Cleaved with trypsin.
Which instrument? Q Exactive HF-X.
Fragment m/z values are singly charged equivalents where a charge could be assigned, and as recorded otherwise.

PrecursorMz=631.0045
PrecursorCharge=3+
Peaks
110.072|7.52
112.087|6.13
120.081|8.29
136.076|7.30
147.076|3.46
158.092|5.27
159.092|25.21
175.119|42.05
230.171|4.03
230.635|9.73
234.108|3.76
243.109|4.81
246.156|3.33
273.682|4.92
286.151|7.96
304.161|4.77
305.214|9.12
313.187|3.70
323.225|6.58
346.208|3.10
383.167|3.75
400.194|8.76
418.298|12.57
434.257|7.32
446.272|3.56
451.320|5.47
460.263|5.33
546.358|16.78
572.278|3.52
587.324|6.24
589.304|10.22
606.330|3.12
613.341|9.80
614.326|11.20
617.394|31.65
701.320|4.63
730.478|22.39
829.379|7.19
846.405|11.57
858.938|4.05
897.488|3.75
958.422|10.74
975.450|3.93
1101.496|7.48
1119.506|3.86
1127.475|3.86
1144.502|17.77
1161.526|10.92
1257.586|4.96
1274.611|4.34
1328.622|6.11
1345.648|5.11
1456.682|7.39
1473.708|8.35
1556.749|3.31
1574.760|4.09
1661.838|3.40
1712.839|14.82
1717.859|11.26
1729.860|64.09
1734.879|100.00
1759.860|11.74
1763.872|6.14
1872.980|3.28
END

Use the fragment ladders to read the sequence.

The precursor sits at m/z 631.0045 with charge 3+, so the neutral mass is 1889.992 Da.

y series, C-terminal end first, starting from the mass of water plus a proton (19.018):
y1 175.119: +156.101 = R
y2 304.161: +129.042 = E
y3 460.263: +156.102 = R
y4 589.304: +129.041 = E
y6 846.405: +257.101 = tentatively A + W, or C(+57.02) + P, or E + Q, order unknown
y7 975.450: +129.045 = E
y8 1161.526: +186.076 = W
y9 1274.611: +113.085 = L/I
y10 1345.648: +71.037 = A
y11 1473.708: +128.060 = Q
Gap between the last y ion and the whole peptide (MH+): 417.29 = L/I with the terminal +304.21

b ladder (N-terminus first), start = proton (1.007):
b1 418.298: +417.291 = L/I with the terminal +304.21
b2 546.358: +128.060 = Q
b3 617.394: +71.036 = A
b4 730.478: +113.084 = L/I

Combined: (tmtpro)-LQALWE[257.101]ERER. These steps give only the mass of each gap. I and L are not distinguished.

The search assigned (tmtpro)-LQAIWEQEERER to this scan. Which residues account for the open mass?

257.101: QE, 257.101 by calculation
The whole peptide comes to 1889.992 Da, against 1889.992 measured.

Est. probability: 0.99
Fragment assignments: imm R-NH3 112.087 | y1-NH3 158.092 | imm W 159.092 | y1 175.119 | y3++ 230.635 | y2-H2O 286.151 | y2 304.161 | tag ion 305.214 | int(QAI) 313.187 | b1 418.298 | y3 460.263 | b2 546.358 | y4-NH3 572.278 | y4 589.304 | b3 617.394 | y5-NH3 701.320 | b4 730.478 | y6-NH3 829.379 | y6 846.405 | y7-NH3 958.422 | y7 975.450 | y8-NH3 1144.502 | y8 1161.526 | y9-NH3 1257.586 | y9 1274.611 | y10-NH3 1328.622 | y10 1345.648 | y11-NH3 1456.682 | y11 1473.708